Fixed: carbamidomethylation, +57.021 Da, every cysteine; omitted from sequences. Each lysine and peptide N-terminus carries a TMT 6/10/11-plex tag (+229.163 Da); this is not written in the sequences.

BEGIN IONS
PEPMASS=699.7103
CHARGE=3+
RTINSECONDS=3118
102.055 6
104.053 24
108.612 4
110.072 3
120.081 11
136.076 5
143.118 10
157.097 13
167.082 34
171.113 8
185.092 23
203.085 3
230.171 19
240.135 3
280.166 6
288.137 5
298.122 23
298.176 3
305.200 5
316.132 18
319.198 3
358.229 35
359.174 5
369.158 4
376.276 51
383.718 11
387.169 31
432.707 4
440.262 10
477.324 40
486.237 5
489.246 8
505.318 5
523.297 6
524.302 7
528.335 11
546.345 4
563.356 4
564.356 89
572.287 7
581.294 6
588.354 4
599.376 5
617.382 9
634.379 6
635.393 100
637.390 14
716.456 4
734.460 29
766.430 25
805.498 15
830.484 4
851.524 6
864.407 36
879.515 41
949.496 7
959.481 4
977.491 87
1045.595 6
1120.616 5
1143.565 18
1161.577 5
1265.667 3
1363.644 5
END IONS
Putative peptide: QPS[+79.9663]IELPSMAVASTK [very high, 99%]
Mods: phosphorylation on S3
Calculated monoisotopic mass: 2096.0994 Da
Matched intensity: 85%
From protein: Lymphocyte-specific protein 1 (Lsp1, P19973)
Location: 241-255
Protein's organism: Mus musculus
Residues the ladder does not order: P2-E5, P7-S8
Peaks accounted for: 376.28: y(1); 477.32: y(2); 564.36: y(3); 635.39: y(4); 734.46: y(5); 805.50: y(6); 1120.62: y(9); 358.23: b(1); 864.41: b(5); 977.49: b(6); 1161.58: b(8); 1363.64: b(10); 546.35: y(3)-18; 617.38: y(4)-18; 716.46: y(5)-18; 524.30: b(3)-98; 637.39: b(4)-98; 766.43: b(5)-98; 879.52: b(6)-98; 959.48: b(6)-18; 1143.57: b(8)-18; 1265.67: b(10)-98; 949.50: a(6); 143.12: internal AV-28; 157.10: internal PS-28; 167.08: internal PS-18; 171.11: internal AV; 185.09: internal PS; 203.09: internal MA; 280.17: internal LPS-18; 298.12: internal PSM-18; 298.18: internal LPS; 316.13: internal PSM; 387.17: internal PSMA; 486.24: internal PSMAV; 102.06: immonium E; 104.05: immonium M; 230.17: whole tag

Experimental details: Derived from Mus musculus. Sample conditions: material: liver; extract: phosphopeptides (IMAC enrichment). The peptides come from proteins digested with trypsin. Spectra were recorded on Q Exactive Plus using HCD fragmentation.